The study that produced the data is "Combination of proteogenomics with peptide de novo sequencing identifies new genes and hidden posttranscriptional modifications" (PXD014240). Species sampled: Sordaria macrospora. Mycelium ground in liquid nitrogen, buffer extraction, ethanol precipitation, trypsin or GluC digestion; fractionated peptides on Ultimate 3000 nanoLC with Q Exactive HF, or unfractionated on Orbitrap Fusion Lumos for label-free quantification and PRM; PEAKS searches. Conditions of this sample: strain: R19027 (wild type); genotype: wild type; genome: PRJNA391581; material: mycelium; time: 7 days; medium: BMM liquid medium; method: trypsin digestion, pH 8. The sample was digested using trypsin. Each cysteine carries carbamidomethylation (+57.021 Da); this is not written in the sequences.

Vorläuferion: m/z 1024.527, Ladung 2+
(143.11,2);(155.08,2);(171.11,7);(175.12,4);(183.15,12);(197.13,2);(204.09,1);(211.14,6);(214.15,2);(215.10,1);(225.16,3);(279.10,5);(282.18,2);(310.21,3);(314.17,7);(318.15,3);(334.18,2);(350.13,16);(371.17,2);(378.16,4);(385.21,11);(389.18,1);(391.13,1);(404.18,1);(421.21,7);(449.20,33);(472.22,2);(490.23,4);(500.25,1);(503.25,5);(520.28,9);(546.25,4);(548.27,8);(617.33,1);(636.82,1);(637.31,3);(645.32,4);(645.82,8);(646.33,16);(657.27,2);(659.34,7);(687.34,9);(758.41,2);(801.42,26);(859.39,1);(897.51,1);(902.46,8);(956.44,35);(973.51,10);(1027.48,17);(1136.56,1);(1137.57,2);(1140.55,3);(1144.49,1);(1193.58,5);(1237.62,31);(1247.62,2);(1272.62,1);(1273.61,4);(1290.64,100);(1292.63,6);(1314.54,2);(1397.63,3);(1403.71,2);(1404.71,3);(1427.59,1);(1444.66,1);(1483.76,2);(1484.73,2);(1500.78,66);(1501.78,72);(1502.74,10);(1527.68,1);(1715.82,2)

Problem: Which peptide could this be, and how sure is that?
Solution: {"VAYDVPIPGYATPSTNNLR": "very high, 99%"}

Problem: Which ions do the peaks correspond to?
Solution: int(PG) (155.08), b2 (171.11), y1 (175.12), int(PI-CO) (183.15), int(VP) (197.13), int(PI) (211.14), int(DV) (215.10), int(YD) (279.10), int(VPI) (310.21), int(PGY) (318.15), b3 (334.18), int(AYD) (350.13), int(YDV) (378.16), int(PGYA) (389.18), a4 (421.21), b4 (449.20), int(PGYAT) (490.23), a5 (520.28), b5 (548.27), y5 (617.33), y12-H2O^2 (636.82), y12-NH3^2 (637.31), b6 (645.32), y12^2 (645.82), y6-NH3 (687.34), b7 (758.41), y7 (801.42), y8 (902.46), y9 (973.51), y10 (1136.56), y10 isotope (1137.57), y11 (1193.58), b12 (1247.62), y12-H2O (1272.62), y12-NH3 (1273.61), y12 (1290.64), y13 (1403.71), y13 isotope (1404.71), y14-NH3 (1483.76), y14 (1500.78), y14 isotope (1501.78)

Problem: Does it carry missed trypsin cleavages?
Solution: No missed sites.

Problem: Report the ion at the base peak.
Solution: Peak at m/z 1290.64, assigned y12: the last 12 residues (PGYATPSTNNLR), charge 1+.